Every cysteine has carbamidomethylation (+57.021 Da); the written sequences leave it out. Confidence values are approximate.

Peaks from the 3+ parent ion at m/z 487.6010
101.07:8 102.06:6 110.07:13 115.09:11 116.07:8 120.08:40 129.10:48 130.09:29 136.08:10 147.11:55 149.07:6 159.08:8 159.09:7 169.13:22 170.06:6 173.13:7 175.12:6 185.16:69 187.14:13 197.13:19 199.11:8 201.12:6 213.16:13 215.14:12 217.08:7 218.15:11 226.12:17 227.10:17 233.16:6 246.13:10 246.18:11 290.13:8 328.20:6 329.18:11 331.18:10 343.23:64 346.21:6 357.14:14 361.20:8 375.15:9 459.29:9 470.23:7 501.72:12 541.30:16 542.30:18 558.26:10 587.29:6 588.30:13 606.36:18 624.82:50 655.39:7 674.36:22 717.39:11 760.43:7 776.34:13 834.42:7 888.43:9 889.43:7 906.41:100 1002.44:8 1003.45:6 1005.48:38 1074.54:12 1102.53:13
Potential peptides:
#1 IVGFRPEFGDPVK - 0.99
Chemical formula: C69H105N17O18 | Error: -0.8 ppm | Share of listed intensity explained: 39% | Bond coverage: 5 of 12 | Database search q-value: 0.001 | Measured neutral mass: 1459.781 Da | Order taken from the database: G3-D10
Peak assignments: immonium E (102.06); immonium F (120.08); y1-H2O (129.10); y1-NH3 (130.09); y1 (147.11); a2 (185.16); b2 (213.16); y2 (246.18); y3 (343.23); GFR internal (361.20); y11 2+ (624.82); y12 2+ (674.36)

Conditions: Sample: Mus musculus. The protein sample was treated with trypsin for digestion. The mass spectrometer used was Q Exactive HF, with HCD as the fragmentation method.